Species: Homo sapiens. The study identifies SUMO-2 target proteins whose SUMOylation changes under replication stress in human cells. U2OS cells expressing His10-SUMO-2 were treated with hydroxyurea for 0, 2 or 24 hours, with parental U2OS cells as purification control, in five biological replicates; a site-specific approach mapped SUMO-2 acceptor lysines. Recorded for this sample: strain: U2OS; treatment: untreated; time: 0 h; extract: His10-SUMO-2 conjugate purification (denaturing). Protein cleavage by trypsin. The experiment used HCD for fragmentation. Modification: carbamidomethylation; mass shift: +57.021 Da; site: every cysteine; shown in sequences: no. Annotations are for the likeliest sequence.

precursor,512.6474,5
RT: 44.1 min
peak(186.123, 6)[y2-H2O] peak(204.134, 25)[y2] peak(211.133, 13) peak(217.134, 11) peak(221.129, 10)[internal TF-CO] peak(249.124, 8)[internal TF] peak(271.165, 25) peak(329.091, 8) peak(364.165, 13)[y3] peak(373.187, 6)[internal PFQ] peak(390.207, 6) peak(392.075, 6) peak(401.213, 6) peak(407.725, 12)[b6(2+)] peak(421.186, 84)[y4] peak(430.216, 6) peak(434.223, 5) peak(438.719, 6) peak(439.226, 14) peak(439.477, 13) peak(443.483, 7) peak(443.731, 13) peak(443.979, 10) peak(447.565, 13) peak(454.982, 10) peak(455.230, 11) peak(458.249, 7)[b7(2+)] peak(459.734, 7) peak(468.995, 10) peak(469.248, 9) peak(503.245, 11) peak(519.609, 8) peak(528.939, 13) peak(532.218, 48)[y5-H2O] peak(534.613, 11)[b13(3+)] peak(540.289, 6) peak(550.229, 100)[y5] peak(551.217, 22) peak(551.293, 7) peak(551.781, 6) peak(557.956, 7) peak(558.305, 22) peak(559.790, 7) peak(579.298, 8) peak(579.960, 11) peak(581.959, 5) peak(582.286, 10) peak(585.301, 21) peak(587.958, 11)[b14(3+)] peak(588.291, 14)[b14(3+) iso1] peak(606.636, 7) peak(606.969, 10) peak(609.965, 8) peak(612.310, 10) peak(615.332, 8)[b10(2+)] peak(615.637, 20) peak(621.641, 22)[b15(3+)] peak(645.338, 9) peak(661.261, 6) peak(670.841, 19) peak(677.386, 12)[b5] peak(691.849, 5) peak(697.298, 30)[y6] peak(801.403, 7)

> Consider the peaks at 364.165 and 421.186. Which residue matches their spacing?
The residue matching the gap of 57.021 is glycine (G), residue mass 57.021.

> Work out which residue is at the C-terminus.
Lysine, i.e. K.

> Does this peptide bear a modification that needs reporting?
Yes, modified as follows: carbamylation on the N-terminus.

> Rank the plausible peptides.
[Carbamyl]-RHQLVHTGEKPFQCTFEGCGK
Certainty: 0.99

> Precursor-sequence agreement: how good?
The deviation from the calculated m/z of 512.6454 is +3.9 ppm.

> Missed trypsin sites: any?
1 (after R1).

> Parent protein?
Transcriptional repressor protein YY1 (YY1, P25490), residues 342 to 362 (other genes whose proteins hold it: 1).

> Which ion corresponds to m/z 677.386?
m/z: 677.386 | Ion: b5 | Description: the first 5 residues (RHQLV), charge 1+